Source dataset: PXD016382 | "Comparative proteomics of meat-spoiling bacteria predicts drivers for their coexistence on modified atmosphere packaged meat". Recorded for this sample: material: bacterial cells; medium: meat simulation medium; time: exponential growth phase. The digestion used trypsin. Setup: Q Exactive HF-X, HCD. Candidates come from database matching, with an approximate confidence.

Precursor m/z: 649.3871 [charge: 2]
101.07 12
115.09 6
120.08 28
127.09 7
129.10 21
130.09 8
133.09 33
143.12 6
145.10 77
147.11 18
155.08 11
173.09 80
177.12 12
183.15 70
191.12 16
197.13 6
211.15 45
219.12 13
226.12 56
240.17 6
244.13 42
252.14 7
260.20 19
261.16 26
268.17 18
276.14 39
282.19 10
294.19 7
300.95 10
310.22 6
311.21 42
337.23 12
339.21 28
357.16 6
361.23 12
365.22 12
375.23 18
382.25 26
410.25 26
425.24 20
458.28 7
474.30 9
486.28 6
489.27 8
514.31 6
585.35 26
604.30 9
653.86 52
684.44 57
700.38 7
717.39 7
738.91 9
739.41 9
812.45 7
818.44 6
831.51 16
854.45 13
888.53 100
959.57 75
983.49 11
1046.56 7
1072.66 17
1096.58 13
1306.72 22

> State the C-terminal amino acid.
K = lysine.

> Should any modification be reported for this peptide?
No, none to report.

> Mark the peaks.
mz,ion
101.07,a2
120.08,Imm-F
129.10,y1-H2O
130.09,y1-NH3
147.11,y1
226.12,b3
260.20,y2
268.17,GPL internal
276.14,AGF internal
282.19,PLA internal
310.22,PLV internal
311.21,a4
339.21,b4
375.23,y3
382.25,a5
410.25,b5
425.24,PLVD internal
474.30,y4
486.28,PLAGF internal
585.35,y11 2+
684.44,y6
831.51,y7
888.53,y8
959.57,y9
1072.66,y10

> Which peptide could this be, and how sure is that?
1. AGPLAGFPLVDLK	99%